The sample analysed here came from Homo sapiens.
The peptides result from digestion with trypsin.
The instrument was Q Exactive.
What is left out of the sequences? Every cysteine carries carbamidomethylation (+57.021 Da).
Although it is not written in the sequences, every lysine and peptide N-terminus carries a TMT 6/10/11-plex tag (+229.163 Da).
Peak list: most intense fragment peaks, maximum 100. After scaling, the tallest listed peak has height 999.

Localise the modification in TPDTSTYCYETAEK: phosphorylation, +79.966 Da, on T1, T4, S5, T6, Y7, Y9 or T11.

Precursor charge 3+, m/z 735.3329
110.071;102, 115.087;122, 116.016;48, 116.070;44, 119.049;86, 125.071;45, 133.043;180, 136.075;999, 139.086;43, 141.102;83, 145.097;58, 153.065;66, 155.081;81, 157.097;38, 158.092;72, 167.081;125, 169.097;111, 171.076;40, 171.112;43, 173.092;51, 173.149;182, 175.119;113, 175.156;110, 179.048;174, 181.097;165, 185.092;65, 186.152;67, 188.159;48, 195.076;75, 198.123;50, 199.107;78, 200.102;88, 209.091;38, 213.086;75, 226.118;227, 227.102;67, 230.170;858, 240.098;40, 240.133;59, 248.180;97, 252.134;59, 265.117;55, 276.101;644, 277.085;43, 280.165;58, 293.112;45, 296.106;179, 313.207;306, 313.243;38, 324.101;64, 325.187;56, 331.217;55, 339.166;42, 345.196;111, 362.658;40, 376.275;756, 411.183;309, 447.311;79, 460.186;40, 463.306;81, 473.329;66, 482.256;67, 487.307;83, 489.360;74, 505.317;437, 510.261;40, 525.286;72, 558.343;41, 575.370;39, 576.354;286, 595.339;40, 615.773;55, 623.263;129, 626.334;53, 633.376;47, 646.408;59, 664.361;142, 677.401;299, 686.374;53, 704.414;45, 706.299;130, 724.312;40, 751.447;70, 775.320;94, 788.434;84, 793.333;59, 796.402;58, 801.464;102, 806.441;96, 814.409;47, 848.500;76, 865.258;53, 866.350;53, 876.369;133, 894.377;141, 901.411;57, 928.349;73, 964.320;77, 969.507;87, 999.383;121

T1 carries the modification: T(ph)PDTSTYCYETAEK. The observation of b1+ at 411.183 and b3+ at 623.263 is consistent with T1 and inconsistent with T4. b1+ at 411.183, b3+ at 623.263 and b4+ at 724.312 can be matched with the modification on T1, but not with it on S5. Looking at b1+ at 411.183, b3+ at 623.263 and b4+ at 724.312, the match is with T1, not with T6.

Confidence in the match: 0.99
Explained peaks: [(136.075, "imm Y"), (230.170, "intact tag"), (376.275, "y1+"), (505.317, "y2+"), (411.183, "b1+"), (677.401, "y4+"), (576.354, "y3+"), (133.043, "imm C(cam)"), (894.377, "b6-H2O+"), (706.299, "b4-H2O+"), (623.263, "b3+"), (806.441, "y5+"), (969.507, "y6+"), (788.434, "y5-H2O+"), (487.307, "y2-H2O+"), (525.286, "b3-H3PO4+"), (793.333, "b5-H2O+"), (280.165, "y3-NH3++"), (626.334, "b4-H3PO4+"), (814.409, "b6-H3PO4+"), (558.343, "y3-H2O+"), (724.312, "b4+")]